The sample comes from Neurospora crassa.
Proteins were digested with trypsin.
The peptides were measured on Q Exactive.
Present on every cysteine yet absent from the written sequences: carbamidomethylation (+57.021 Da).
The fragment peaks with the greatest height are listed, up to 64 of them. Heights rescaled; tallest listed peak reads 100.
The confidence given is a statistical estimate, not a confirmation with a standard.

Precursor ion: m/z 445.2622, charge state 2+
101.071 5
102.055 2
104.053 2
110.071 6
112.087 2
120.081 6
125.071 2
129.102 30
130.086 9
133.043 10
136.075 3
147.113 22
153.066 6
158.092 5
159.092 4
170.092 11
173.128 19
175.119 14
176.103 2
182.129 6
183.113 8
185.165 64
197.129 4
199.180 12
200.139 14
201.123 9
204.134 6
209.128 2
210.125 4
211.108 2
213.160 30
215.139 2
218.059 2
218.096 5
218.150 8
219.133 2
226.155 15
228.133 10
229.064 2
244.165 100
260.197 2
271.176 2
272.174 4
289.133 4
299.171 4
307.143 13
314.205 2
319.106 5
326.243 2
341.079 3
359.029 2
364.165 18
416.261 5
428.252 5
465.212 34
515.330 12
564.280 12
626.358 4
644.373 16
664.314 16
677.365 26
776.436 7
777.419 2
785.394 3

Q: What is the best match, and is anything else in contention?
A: IVLVTGCK
How sure: firm, 99%

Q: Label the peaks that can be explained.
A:
mz,ion
129.102,y1-H2O
130.086,y1-NH3
133.043,imm(C(cam))
147.113,y1
185.165,a2
213.160,b2
289.133,y2-H2O
307.143,y2
314.205,int. LVT
319.106,int. TGC
326.243,b3
364.165,y3
465.212,y4
564.280,y5
677.365,y6
776.436,y7

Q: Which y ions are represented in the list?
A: y1, y2, y3, y4, y5, y6 and y7.